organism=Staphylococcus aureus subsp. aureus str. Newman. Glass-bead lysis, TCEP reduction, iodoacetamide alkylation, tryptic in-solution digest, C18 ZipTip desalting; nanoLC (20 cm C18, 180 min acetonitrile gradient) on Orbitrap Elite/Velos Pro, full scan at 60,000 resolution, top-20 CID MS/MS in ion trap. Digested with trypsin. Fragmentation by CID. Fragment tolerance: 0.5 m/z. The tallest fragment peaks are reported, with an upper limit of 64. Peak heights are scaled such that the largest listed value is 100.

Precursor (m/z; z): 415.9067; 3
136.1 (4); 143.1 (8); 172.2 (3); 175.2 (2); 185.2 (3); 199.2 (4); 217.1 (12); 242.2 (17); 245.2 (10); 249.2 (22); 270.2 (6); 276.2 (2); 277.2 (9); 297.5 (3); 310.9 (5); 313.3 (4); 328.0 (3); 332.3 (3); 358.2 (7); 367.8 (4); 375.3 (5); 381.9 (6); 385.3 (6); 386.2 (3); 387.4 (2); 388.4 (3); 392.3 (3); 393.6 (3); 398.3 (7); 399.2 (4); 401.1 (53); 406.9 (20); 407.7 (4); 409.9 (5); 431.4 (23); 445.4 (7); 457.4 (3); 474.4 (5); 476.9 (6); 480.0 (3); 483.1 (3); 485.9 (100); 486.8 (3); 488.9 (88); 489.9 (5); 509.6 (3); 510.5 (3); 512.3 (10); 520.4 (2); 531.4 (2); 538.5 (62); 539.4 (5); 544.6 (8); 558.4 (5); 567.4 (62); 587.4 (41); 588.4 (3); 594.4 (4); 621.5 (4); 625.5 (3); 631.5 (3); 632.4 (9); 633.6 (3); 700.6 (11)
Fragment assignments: y1 +R = 175.2; y4 +SHL = 512.3; y5 +I = 625.5; y7 2+ +VH = 431.4; y8 2+ +D = 488.9; y9 2+ +V = 538.5; b3 +[Carbamidomethyl]-IVD = 385.3; b5 +VH = 621.5; a1 = 143.1; a2 = 242.2
ID: [Carbamidomethyl]-IVDVHISHLR
ID confidence: 0.80
Observed mass: 1244.698 Da